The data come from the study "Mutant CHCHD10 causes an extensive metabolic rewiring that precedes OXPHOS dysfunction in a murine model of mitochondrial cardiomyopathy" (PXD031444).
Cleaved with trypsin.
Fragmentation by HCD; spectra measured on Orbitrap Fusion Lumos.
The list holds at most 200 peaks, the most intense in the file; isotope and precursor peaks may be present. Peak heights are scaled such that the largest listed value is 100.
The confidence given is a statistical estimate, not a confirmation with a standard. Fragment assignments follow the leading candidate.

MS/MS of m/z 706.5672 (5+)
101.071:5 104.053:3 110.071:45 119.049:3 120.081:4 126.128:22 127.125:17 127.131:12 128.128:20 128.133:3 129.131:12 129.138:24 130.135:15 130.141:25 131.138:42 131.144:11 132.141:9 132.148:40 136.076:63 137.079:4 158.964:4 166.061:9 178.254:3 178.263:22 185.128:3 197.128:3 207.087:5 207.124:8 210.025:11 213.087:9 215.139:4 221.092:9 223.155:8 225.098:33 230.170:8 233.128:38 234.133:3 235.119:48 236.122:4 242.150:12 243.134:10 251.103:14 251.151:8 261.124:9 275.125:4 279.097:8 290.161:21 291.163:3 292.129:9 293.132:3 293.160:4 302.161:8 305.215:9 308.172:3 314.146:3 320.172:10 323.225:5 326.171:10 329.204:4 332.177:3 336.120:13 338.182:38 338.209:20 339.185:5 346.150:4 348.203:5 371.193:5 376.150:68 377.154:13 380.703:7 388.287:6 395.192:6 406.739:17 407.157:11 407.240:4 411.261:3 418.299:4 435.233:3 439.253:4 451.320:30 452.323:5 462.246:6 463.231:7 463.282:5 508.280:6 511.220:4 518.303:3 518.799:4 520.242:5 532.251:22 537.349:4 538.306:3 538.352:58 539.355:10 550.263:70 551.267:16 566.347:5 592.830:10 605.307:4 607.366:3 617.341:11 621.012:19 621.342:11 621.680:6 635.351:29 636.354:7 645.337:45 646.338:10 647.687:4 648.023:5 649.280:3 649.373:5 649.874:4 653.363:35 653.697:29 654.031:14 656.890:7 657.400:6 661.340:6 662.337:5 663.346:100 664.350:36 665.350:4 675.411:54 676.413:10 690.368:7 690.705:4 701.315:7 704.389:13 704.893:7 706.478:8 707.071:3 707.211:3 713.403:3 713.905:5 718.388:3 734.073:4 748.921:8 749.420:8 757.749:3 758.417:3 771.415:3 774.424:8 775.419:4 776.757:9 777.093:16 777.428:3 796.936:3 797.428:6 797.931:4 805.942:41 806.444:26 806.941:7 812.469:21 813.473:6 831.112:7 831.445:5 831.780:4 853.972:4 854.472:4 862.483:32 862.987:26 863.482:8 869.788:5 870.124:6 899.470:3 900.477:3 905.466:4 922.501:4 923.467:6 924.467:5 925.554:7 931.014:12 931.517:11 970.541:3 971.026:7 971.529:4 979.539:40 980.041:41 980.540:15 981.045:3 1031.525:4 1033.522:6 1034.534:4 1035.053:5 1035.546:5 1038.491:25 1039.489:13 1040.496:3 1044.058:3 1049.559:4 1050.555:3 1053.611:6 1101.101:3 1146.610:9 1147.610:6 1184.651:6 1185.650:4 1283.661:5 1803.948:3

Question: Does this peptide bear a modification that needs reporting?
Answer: Yes. Modification(s): a TMTpro tag on K28.

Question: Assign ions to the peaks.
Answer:
ion	m/z
imm. Q	101.071
imm. M	104.053
imm. H	110.071
reporter	126.128
reporter	127.125
reporter	127.131
reporter	128.128
reporter	128.133
reporter	129.131
reporter	129.138
reporter	130.135
reporter	130.141
reporter	131.138
reporter	131.144
reporter	132.141
reporter	132.148
imm. Y	136.076
imm. Y isotope	137.079
int. AL	185.128
b2-H2O	207.087
int. PH-CO	207.124
int. PD	213.087
int. LE-CO	215.139
int. YG	221.092
int. HI-CO	223.155
b2	225.098
int. PY-CO	233.128
int. PY-CO isotope	234.133
int. PH	235.119
int. PH isotope	236.122
int. QI	242.150
int. LE	243.134
int. YD-CO	251.103
int. HI	251.151
int. PY	261.124
int. HH	275.125
int. YD	279.097
int. YGA	292.129
int. YGA isotope	293.132
intact tag	305.215
int. NAQ	314.146
b3-H2O	320.172
int. LPD	326.171
y3-H2O++	329.204
b6++	332.177
int. DYG	336.120
b3	338.182
y3++	338.209
b3 isotope	339.185
int. PHI	348.203
int. GALE	371.193
int. PYD	376.150
int. PYD isotope	377.154
b7++	380.703
y4++	406.739
int. DYGA	407.157
a4	407.240
b4	435.233
int. LPDL	439.253
y1	451.320
y1 isotope	452.323
int. PHIN	462.246
y5++	463.282
y6-H2O++	518.303
y6-NH3++	518.799
b5-H2O	532.251
y2	538.352
y2 isotope	539.355
b5	550.263
b5 isotope	551.267
y7++	592.830
y13+++	621.012
y13+++ isotope	621.342
y13+++ 2nd isotope	621.680
a6	635.351
a6 isotope	636.354
b6-H2O	645.337
b6-H2O isotope	646.338
y8++	649.373
y8++ isotope	649.874
y14+++	653.363
y14+++ isotope	653.697
y14+++ 2nd isotope	654.031
y3-H2O	657.400
int. PHINAQ	661.340
b6	663.346
b6 isotope	664.350
b6 2nd isotope	665.350
y3	675.411
y3 isotope	676.413
int. PDLPYD	701.315
y9++	713.403
y9++ isotope	713.905
y16+++	734.073
y10++	748.921
y10++ isotope	749.420
y17+++	757.749
y18+++	776.757
y18+++ isotope	777.093
y18+++ 2nd isotope	777.428
y11-H2O++	796.936
y11-NH3++	797.428
y11-NH3++ isotope	797.931
y11++	805.942
y11++ isotope	806.444
y11++ 2nd isotope	806.941
y4	812.469
y4 isotope	813.473
y19+++	831.112
y19+++ isotope	831.445
y19+++ 2nd isotope	831.780
y12-NH3++	853.972
y12-NH3++ isotope	854.472
y12++	862.483
y12++ isotope	862.987
y12++ 2nd isotope	863.482
y13-NH3++	922.501
b8	923.467
b8 isotope	924.467
y5	925.554
y13++	931.014
y13++ isotope	931.517
y14-H2O++	970.541
y14-NH3++	971.026
y14-NH3++ isotope	971.529
y14++	979.539
y14++ isotope	980.041
y14++ 2nd isotope	980.540
y14++ 3rd isotope	981.045
y15-H2O++	1035.053
y15-H2O++ isotope	1035.546
b9	1038.491
b9 isotope	1039.489
b9 2nd isotope	1040.496
y15++	1044.058
y6	1053.611
y7	1184.651
y7 isotope	1185.650

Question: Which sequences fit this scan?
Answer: HSLPDLPYDYGALEPHINAQIMQLHHSK[+304.2071] (99%)

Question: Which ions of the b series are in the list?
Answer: b2, b3, b4, b5, b6, b7, b8 and b9.